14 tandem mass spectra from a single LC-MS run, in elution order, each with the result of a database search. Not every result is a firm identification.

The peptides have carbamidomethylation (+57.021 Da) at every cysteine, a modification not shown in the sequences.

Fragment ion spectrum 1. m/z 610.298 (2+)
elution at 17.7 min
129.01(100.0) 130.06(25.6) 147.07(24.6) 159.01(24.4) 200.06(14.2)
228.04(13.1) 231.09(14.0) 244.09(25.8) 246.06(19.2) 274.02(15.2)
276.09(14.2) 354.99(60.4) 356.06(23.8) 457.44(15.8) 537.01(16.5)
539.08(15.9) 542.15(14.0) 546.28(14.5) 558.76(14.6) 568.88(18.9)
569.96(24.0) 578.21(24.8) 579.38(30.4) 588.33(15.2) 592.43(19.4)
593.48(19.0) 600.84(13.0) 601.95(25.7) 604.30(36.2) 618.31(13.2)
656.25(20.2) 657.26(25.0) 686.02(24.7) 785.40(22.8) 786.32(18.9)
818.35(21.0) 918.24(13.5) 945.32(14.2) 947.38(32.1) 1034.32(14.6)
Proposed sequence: no peptide assigned

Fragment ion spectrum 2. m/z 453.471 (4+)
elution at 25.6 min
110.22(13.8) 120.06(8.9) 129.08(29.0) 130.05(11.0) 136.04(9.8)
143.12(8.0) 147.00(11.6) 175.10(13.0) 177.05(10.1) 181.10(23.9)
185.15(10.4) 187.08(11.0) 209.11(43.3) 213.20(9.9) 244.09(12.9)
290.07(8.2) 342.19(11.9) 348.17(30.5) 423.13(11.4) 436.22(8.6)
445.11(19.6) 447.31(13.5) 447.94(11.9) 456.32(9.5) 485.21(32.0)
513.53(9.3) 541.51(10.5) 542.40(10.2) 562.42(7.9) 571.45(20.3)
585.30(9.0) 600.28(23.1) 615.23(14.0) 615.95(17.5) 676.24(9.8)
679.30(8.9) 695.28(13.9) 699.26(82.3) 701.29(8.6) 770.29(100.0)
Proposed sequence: KDPLSEDDLDHGEGRK (high)
Modified residues: none; Share of listed intensity explained: 18%; Order taken from the database: K1-D2, P3-L4, S5-E6, L9-R15
Explained peaks: 110.22 immonium H; 129.08 y1-H2O; 147.00 y1; 244.09 b2; 342.19 y3-H2O or y6 2+; 436.22 b4-H2O; 456.32 y8 2+; 562.42 y10-H2O 2+; 571.45 y10 2+; 679.30 y12 2+

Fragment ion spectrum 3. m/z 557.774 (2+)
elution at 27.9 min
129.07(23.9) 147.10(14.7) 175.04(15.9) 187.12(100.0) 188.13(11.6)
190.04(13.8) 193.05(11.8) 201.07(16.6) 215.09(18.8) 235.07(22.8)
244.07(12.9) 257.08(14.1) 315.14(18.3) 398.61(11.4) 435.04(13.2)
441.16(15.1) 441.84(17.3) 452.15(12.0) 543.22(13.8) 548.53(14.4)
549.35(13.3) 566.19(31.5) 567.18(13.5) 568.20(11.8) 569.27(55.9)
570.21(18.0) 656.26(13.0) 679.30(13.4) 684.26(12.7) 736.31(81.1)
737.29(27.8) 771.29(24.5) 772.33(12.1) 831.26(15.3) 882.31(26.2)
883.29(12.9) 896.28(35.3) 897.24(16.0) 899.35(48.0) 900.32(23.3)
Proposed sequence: EAETDPSPIR (medium)
Explained peaks: 175.04 y1; 201.07 b2; 548.53 precursor-H2O 2+; 569.27 y5; 570.21 y5 M+1; 684.26 y6

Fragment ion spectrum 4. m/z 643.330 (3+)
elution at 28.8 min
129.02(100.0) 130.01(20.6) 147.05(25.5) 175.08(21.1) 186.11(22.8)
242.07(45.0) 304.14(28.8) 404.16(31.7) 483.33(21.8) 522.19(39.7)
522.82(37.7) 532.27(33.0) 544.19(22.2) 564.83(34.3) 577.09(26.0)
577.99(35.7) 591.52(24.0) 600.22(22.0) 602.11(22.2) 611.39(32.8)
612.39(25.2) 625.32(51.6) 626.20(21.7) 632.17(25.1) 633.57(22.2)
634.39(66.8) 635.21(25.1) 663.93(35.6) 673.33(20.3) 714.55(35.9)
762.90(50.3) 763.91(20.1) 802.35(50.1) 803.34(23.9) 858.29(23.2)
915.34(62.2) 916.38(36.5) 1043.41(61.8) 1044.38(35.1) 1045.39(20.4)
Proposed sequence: AGKFPTPITHNENM(ox)VQK (fairly high)
Modified residues: oxidation on M14; Share of listed intensity explained: 16%; Order taken from the database: A1-F4, P7-Q16
Explained peaks: 147.05 y1; 404.16 b4; 483.33 b5-H2O; 602.11 b6; 663.93 y11 2+; 714.55 y12 2+; 762.90 y13 2+

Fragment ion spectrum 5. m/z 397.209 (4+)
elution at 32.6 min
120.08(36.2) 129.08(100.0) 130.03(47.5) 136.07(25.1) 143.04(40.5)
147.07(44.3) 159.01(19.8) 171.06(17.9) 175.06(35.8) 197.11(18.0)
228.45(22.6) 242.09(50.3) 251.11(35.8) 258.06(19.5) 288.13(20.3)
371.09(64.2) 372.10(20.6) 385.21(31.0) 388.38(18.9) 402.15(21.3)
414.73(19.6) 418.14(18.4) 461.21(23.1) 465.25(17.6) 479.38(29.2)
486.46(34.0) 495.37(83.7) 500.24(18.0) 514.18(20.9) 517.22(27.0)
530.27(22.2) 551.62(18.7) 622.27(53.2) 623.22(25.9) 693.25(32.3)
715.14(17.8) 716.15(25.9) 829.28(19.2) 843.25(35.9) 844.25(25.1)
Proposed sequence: EKLEELTKDDHTK (low)
Explained peaks: 129.08 y1-H2O; 147.07 y1; 258.06 b2; 371.09 b3; 385.21 y3; 479.38 y8 2+; 486.46 b8 2+ or y12 3+; 500.24 b4 or y4; 843.25 b7

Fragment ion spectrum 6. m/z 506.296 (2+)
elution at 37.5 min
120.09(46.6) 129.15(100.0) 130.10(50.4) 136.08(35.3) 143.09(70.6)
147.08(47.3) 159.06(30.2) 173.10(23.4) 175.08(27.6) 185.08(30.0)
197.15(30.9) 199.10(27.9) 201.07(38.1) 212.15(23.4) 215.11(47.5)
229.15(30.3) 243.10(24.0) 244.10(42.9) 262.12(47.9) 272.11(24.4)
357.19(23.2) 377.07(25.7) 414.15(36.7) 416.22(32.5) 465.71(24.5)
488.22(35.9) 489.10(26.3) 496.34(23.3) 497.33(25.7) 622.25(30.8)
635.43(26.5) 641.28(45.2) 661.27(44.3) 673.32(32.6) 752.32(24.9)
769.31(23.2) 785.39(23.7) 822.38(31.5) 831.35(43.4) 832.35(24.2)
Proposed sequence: ELQGAVGPIK (fairly high)
Modified residues: none; Share of listed intensity explained: 23%; Order taken from the database: E1-L2, G4-V6
Explained peaks: 147.08 y1; 215.11 a2; 243.10 b2; 357.19 y3; 414.15 y4; 496.34 y5-NH3; 497.33 precursor-H2O 2+; 641.28 y7; 752.32 b8; 769.31 y8

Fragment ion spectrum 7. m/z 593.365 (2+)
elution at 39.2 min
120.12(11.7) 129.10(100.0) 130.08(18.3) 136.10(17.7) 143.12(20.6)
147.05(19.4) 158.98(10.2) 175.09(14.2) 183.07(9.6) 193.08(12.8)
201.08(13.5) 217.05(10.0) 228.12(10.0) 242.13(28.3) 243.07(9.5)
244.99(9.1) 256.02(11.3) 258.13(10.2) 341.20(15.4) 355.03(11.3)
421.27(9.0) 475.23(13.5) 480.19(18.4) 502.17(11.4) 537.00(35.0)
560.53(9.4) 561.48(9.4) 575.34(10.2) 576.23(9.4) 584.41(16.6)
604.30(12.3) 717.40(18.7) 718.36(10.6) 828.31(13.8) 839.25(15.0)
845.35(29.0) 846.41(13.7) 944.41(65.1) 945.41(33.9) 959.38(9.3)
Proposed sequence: LKVQIESLQK (high)
Modified residues: none; Share of listed intensity explained: 58%; Order taken from the database: S7-Q9
Explained peaks: 129.10 y1-H2O; 147.05 y1; 242.13 b2; 258.13 y2-NH3; 341.20 b3; 475.23 y4; 537.00 y9 2+; 584.41 precursor-H2O 2+; 604.30 y5; 717.40 y6; 718.36 y6 M+1; 845.35 y7; 846.41 y7 M+1; 944.41 y8; 945.41 y8 M+1

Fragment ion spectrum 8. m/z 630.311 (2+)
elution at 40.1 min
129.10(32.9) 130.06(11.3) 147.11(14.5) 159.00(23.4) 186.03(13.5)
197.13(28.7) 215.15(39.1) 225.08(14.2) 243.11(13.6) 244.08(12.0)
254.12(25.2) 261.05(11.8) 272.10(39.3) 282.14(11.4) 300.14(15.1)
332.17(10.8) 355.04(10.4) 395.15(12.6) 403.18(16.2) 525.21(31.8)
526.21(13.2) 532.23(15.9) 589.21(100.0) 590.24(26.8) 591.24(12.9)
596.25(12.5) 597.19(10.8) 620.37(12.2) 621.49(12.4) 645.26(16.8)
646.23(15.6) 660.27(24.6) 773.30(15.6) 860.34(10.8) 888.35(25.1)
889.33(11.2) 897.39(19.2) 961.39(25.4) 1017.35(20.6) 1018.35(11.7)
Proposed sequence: ELEDQLEAANK (high)
Modified residues: none; Share of listed intensity explained: 35%; Order taken from the database: E1-L2
Explained peaks: 129.10 y1-H2O; 147.11 y1; 215.15 a2; 225.08 b2-H2O; 243.11 b2; 261.05 y2; 332.17 y3; 403.18 y4; 532.23 y5; 621.49 precursor-H2O 2+; 645.26 y6; 773.30 y7; 888.35 y8; 889.33 y8 M+1; 1017.35 y9; 1018.35 y9 M+1

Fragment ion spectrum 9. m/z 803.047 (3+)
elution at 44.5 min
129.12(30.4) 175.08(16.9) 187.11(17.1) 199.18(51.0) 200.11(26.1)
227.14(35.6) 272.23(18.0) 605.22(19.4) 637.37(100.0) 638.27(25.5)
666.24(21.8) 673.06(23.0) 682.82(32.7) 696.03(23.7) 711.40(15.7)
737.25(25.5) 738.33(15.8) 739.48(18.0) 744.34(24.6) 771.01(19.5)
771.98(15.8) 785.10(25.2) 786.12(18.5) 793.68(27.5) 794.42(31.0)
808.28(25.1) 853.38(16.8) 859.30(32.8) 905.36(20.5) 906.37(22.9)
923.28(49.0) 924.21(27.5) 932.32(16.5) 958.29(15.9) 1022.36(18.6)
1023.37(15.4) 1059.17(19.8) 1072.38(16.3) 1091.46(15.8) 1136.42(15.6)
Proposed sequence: ILADSKM(ox)PNGDLNVDAAM(ox)SEQR (fairly high)
Modified residues: oxidation on M7 and oxidation on M18; Share of listed intensity explained: 42%; Order taken from the database: A3-N9, D11-L12, M18-Q21
Explained peaks: 175.08 y1; 199.18 a2; 227.14 b2; 666.24 y5; 682.82 y12 2+; 711.40 y13 2+; 737.25 y6; 738.33 y6 M+1; 808.28 y7; 905.36 y8-H2O; 906.37 y8-NH3; 923.28 y8; 924.21 y8 M+1; 1022.36 y9; 1023.37 y9 M+1; 1091.46 y20 2+; 1136.42 y10

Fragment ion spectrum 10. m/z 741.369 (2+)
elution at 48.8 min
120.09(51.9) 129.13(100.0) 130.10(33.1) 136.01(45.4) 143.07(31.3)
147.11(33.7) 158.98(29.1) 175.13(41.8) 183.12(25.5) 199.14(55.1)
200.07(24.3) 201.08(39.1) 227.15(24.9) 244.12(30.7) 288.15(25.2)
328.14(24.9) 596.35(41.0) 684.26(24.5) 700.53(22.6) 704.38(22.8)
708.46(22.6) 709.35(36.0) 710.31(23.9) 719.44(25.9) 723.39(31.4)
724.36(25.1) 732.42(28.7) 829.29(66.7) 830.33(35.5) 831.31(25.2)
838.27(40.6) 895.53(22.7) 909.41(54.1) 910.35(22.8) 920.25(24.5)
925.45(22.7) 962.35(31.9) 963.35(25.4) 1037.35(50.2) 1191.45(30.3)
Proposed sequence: IIAM(ox)QAEIEEYR (high)
Modified residues: oxidation on M4; Share of listed intensity explained: 32%; Order taken from the database: A3-M4, E9-Y11
Explained peaks: 136.01 immonium Y; 175.13 y1; 199.14 a2; 227.15 b2; 596.35 y4; 709.35 y5; 732.42 precursor-H2O 2+; 838.27 y6; 909.41 y7; 910.35 y7 M+1; 1037.35 y8

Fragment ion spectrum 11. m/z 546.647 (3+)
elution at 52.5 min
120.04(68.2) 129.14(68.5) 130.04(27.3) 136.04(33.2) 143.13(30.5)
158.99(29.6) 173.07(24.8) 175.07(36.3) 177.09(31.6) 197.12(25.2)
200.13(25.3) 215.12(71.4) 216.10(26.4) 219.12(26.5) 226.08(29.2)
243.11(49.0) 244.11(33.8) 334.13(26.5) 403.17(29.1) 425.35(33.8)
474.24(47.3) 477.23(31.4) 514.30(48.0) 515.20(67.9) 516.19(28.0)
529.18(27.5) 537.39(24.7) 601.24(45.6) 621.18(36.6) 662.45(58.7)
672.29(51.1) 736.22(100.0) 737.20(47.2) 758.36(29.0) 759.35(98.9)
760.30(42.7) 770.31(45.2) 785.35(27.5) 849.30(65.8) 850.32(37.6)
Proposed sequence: ATAAPLELTPLEQKR (fairly high)
Modified residues: none; Share of listed intensity explained: 14%; Order taken from the database: A1-T2, P5-T9, P10-K14
Explained peaks: 173.07 b2; 175.07 y1; 226.08 b3-H2O; 474.24 b10-H2O 2+; 662.45 y11 2+; 770.31 y6

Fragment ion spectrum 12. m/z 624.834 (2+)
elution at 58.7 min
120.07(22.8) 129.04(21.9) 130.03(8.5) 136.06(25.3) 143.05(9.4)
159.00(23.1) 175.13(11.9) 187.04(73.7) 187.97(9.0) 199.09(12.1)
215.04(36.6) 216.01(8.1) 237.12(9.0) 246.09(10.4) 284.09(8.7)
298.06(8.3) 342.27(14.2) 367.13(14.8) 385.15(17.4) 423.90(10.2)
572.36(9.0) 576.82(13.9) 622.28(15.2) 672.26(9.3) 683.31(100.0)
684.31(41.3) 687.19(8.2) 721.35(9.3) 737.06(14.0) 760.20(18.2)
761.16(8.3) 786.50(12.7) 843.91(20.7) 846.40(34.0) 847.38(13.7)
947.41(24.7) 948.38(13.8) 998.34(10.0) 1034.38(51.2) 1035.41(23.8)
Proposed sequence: DVSTYPNLIAR (fairly high)
Modified residues: none; Share of listed intensity explained: 67%; Order taken from the database: D1-V2, P6-I9
Explained peaks: 136.06 immonium Y; 175.13 y1; 187.04 a2; 215.04 b2; 246.09 y2; 284.09 b3-H2O; 342.27 y6 2+; 385.15 b4-H2O; 423.90 y7 2+; 683.31 y6; 684.31 y6 M+1; 760.20 b7-NH3; 761.16 b7-NH3 M+1; 846.40 y7; 847.38 y7 M+1; 947.41 y8; 948.38 y8 M+1; 1034.38 y9; 1035.41 y9 M+1

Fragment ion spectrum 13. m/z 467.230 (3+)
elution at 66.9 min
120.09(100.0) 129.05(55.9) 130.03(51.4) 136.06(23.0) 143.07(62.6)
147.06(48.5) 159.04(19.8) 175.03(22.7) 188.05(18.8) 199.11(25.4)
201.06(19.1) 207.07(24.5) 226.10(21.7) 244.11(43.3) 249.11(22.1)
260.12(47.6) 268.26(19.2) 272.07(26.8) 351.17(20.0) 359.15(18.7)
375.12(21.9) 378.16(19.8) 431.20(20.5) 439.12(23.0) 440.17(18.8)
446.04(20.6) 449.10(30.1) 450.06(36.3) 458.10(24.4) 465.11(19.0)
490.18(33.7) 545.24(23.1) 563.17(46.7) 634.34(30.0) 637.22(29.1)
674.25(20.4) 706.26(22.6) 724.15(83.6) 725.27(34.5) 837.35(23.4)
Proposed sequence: DKDGFISFDDLK (high)
Modified residues: none; Share of listed intensity explained: 53%; Order taken from the database: D1-K2, G4-F5
Explained peaks: 120.09 immonium F; 129.05 y1-H2O; 147.06 y1; 188.05 y3 2+; 226.10 b2-H2O; 244.11 b2; 260.12 y2; 359.15 b3; 375.12 y3; 490.18 y4; 545.24 b5-H2O; 563.17 b5; 637.22 y5; 706.26 y6-H2O; 724.15 y6; 725.27 y6 M+1; 837.35 y7

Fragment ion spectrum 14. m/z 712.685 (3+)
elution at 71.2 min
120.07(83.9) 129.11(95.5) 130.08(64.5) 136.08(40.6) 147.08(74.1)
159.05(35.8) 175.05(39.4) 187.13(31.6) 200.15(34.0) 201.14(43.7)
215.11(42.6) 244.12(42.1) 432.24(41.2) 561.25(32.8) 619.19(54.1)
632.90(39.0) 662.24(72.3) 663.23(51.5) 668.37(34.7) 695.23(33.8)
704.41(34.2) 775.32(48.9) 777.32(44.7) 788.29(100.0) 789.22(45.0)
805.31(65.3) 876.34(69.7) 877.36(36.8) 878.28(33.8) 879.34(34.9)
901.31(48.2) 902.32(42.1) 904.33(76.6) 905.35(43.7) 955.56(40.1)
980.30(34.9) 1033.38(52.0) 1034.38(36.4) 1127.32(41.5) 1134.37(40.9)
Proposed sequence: VDSDKDGAITTEELTEWVK (high)
Modified residues: none; Share of listed intensity explained: 38%; Order taken from the database: V1-D2, S3-I9, W17-V18
Explained peaks: 147.08 y1; 159.05 immonium W; 215.11 b2; 432.24 y3; 561.25 y4; 662.24 y5; 775.32 y6; 788.29 b15 2+ or b8; 901.31 b9; 904.33 y7; 905.35 y7 M+1; 1033.38 y8; 1034.38 y8 M+1; 1134.37 y9

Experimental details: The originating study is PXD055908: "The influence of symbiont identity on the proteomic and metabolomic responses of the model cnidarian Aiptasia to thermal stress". Origin (species): Exaiptasia diaphana. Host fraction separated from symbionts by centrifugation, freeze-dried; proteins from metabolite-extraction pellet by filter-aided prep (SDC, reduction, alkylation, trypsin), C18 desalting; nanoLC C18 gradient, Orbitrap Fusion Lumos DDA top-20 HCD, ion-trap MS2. Sample conditions: material: host tissue fraction (symbionts removed). Protease used: trypsin. Mass spectrometer Orbitrap Fusion Lumos, fragmentation HCD. MS2 resolution: low (0.5 m/z tolerance).